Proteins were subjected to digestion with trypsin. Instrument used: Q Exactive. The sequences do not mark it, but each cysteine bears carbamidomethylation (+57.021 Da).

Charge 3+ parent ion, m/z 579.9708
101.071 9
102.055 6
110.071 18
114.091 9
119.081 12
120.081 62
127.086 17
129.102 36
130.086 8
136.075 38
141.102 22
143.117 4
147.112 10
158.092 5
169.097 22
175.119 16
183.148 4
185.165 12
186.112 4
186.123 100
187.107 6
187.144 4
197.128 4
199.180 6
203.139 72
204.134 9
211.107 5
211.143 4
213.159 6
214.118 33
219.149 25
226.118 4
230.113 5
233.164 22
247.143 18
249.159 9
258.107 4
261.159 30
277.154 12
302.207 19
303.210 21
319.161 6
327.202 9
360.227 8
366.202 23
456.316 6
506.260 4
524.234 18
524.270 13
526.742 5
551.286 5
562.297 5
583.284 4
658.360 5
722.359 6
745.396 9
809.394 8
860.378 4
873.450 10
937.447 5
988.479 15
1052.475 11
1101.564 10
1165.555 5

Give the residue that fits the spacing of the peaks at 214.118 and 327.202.
The gap comes to 113.084. The residue that fits is leucine or isoleucine (L/I), residue mass 113.084.

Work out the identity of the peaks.
147.112 -> y1 +K | 303.210 -> y2 +R | 722.359 -> y7 | 809.394 -> y8 +S | 937.447 -> y9 +Q | 1052.475 -> y10 +D | 526.742 -> y10++ | 1165.555 -> y11 +I | 583.284 -> y11++ | 214.118 -> b2 +NV | 327.202 -> b3 +I | 129.102 -> y1-H2O | 130.086 -> y1-NH3 | 658.360 -> y7-CH4SO | 745.396 -> y8-CH4SO | 873.450 -> y9-CH4SO | 988.479 -> y10-CH4SO | 1101.564 -> y11-CH4SO | 551.286 -> y11-CH4SO++ | 186.123 -> a2 | 360.227 -> internal-VIF | 101.071 -> imm(Q) | 120.081 -> imm(F)

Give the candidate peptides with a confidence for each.
NVIFVIDQSGSM(ox)AGRK
Estimated probability: 99%

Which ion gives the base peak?
The peak at m/z 186.123 is assigned to a2, which represents the first 2 residues (NV), charge 1+, minus CO.

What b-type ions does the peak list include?
b2 and b3.